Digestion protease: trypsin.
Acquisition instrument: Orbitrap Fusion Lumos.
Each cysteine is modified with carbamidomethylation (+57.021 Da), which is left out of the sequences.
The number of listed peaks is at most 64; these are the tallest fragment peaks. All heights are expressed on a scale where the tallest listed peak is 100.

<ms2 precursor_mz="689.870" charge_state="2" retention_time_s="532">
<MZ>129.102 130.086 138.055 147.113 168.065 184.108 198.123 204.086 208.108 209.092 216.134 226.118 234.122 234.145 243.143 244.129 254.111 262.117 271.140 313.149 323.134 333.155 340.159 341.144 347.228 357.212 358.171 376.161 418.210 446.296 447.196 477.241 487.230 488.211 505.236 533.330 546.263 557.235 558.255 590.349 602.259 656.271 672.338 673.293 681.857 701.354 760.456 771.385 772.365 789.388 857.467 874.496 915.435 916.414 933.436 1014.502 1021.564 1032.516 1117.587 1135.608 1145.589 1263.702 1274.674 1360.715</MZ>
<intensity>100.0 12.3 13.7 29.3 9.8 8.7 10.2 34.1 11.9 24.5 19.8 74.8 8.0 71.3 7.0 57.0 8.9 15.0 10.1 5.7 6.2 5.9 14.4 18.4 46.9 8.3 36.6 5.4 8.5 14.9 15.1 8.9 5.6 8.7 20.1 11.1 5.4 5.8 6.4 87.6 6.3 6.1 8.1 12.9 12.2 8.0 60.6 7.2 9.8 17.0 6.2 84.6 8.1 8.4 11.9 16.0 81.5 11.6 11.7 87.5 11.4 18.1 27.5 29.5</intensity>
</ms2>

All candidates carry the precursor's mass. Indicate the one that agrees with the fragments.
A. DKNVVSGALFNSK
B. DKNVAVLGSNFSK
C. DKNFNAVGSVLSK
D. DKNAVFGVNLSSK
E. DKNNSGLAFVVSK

Answer: C
Matched b and y ions per candidate: 9 for A, 8 for B, 18 for C, 8 for D and 8 for E.

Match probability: 99%
Explained peaks:
129.102 → y1-H2O
130.086 → y1-NH3
147.113 → y1
216.134 → a2
226.118 → b2-H2O
234.122 → int(NF-CO)
234.145 → y2
243.143 → int(KN)
244.129 → b2
262.117 → int(NF)
333.155 → int(FNA)
340.159 → b3-H2O
341.144 → b3-NH3
347.228 → y3
357.212 → int(GSVL)
358.171 → b3
376.161 → int(NFN)
446.296 → y4
447.196 → int(NFNA)
477.241 → a4
487.230 → b4-H2O
488.211 → b4-NH3
505.236 → b4
533.330 → y5
590.349 → y6
602.259 → b5-NH3
673.293 → b6-NH3
760.456 → y8
772.365 → b7-NH3
789.388 → b7
857.467 → y9-NH3
874.496 → y9
915.435 → b9-H2O
916.414 → b9-NH3
933.436 → b9
1014.502 → b10-H2O
1021.564 → y10
1032.516 → b10
1135.608 → y11
1145.589 → b11
1263.702 → y12